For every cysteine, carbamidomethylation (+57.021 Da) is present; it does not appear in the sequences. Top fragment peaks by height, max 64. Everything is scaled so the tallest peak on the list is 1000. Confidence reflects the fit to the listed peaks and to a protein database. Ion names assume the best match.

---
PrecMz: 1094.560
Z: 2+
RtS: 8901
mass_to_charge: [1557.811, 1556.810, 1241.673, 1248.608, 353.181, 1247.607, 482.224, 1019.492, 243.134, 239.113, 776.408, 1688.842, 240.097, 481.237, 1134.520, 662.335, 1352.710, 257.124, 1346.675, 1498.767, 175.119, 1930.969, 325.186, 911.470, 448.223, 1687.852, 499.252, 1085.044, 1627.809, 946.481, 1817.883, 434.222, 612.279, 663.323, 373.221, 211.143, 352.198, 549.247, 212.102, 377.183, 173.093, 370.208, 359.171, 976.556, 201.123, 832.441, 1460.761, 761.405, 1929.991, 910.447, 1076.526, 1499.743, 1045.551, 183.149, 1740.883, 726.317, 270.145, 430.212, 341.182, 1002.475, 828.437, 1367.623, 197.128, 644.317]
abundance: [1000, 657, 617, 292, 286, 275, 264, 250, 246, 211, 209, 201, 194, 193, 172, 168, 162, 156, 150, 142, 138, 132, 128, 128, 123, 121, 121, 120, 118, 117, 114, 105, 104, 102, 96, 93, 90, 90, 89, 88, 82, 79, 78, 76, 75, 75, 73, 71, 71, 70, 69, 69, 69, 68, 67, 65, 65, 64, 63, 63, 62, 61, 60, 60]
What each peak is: y(4) at 434.222 | y(5) +D at 549.247 | y(6) +I at 662.335 | y(7) +V at 761.405 | y(8) +A at 832.441 | y(9) +N at 946.481 | y(10) +V at 1045.551 | y(12) +PV at 1241.673 | y(14) +EQ at 1498.767 | y(15) +Q[Deamidated] at 1627.809 | y(16) +L at 1740.883 | b(4) at 377.183 | b(5) +A at 448.223 | y(6)-H2O at 644.317 | y(13)-NH3 at 1352.710 | b(3)-H2O at 212.102 | b(4)-H2O at 359.171 | b(5)-H2O at 430.212 | int. QPV at 325.186
Suggested sequence: ASAFALQ[Deamidated]EQPVVNAVIDDATK
Est. probability: 0.90
Other candidates: ASAFALQEQ[Deamidated]PVVNAVIDDATK (0.05)
Positional isomers that this scan does not fully resolve.
Elemental formula: C96H154N24O34
Calculated monoisotopic mass: 2187.1059 Da
Share of listed intensity explained: 25%
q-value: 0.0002
Organism: Mus musculus
Residues the ladder does not order: A1-F4, E8-Q9, P10-V11, D18-K21

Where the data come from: organism=Mus musculus. Digestion was done with trypsin. Measured on Q Exactive Plus (HCD).